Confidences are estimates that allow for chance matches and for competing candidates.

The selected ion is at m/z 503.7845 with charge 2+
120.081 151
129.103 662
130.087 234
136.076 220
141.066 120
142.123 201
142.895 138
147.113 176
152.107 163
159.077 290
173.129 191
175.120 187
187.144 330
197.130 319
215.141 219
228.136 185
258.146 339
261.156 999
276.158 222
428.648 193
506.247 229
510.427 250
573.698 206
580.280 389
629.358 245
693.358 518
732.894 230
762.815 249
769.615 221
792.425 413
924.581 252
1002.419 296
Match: LTVINM(ox)TAK
Confidence: confident
Modified residues: oxidation on M6 | Chemical formula: C43H79N11O14S | Share of listed intensity explained: 39% | Bonds covered: 4 of 8 | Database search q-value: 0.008 | Measured neutral mass: 1005.554 Da | Order not shown by the fragments: L1-T2, N5-A8
Peaks accounted for:
147.113,y1
580.280,y5
693.358,y6
792.425,y7
215.141,b2
129.103,y1-H2O
130.087,y1-NH3
629.358,y6-CH4SO
197.130,b2-H2O
187.144,a2

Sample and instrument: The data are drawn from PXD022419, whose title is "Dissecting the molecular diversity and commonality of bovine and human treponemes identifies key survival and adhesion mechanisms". Experimental condition: organism: Treponema pedis; material: cell pellet. Digestion protease: trypsin. The experiment used Q Exactive as its mass spectrometer.